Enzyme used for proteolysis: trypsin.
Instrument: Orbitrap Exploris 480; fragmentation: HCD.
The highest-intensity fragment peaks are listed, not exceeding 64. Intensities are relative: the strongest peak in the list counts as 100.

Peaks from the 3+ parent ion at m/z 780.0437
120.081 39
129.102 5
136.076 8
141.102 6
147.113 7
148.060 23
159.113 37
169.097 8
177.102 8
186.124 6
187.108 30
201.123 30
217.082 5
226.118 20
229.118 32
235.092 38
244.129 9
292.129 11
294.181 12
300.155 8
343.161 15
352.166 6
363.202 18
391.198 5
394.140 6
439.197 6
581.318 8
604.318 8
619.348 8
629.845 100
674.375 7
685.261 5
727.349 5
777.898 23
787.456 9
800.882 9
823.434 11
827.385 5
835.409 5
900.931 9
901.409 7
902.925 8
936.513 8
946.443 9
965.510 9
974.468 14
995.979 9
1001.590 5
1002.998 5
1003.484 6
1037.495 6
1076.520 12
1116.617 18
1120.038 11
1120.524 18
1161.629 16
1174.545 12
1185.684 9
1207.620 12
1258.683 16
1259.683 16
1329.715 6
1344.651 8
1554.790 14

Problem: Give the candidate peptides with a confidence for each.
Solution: VSGFFMDPLGIHRFDGVDISE - very strong, 99%

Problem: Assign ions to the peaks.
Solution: 120.08 imm(F); 235.09 y2; 159.11 a2; 187.11 b2; 777.90 y14++; 148.06 y1; 226.12 b3-H2O; 363.20 a4; 1554.79 y14; 974.47 y17++; 1076.52 y19++; 1174.55 y10; 292.13 internal SGF; 1120.04 y20++; 995.98 b18++; 244.13 b3; 900.93 y16++; 1344.65 y12; 169.10 b2-H2O; 394.14 internal FMD; 439.20 internal SGFF; 1037.50 y9; 352.17 internal GFF; 217.08 y2-H2O; 391.20 b4; 835.41 y15++
Likely co-fragmented peptide: DLAPPQIGFPVEFK, charge 2, m/z 779.42; its peaks: 147.11 y1; 229.12 b2; 294.18 y2; 300.16 b3; 619.35 y5; 823.43 y7; 936.51 y8; 1161.63 y10; 1258.68 y11; 1329.72 y12